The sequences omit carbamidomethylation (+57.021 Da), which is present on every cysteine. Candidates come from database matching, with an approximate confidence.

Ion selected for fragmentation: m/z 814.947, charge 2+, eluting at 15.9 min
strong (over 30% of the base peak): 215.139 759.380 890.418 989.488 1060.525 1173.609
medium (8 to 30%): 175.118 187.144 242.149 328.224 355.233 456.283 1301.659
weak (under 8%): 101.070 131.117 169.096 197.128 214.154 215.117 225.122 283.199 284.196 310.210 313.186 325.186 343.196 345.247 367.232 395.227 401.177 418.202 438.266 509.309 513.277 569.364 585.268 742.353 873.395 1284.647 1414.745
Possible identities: {"TLLQIAVMPMLNER": "confident"}
Modified residues: none | Monoisotopic mass: 1627.8790 Da | Residues whose order the peaks leave open: T1-L2, P9-L11, N12-E13
Ions assigned: 1060.525 -> y9, 759.380 -> y6, 989.488 -> y8, 1173.609 -> y10, 890.418 -> y7, 215.139 -> b2, 187.144 -> a2, 242.149 -> LQ internal, 1301.659 -> y11, 456.283 -> b4, 328.224 -> b3, 355.233 -> LLQ internal, 175.118 -> y1, 742.353 -> y6-NH3, 101.070 -> Q immonium, 214.154 -> LQ-CO internal, 438.266 -> b4-H2O, 284.196 -> IAV internal, 1284.647 -> y11-NH3, 310.210 -> b3-H2O, 1414.745 -> y12, 585.268 -> PMLNE internal, 418.202 -> y3, 197.128 -> b2-H2O, 313.186 -> QIA internal, 569.364 -> b5, 513.277 -> y4-H2O, 401.177 -> y3-NH3, 873.395 -> y7-NH3

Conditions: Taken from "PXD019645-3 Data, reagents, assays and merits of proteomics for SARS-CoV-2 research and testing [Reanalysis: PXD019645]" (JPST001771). Protein digestion was performed with trypsin. For these measurements the instrument was Orbitrap Fusion Lumos.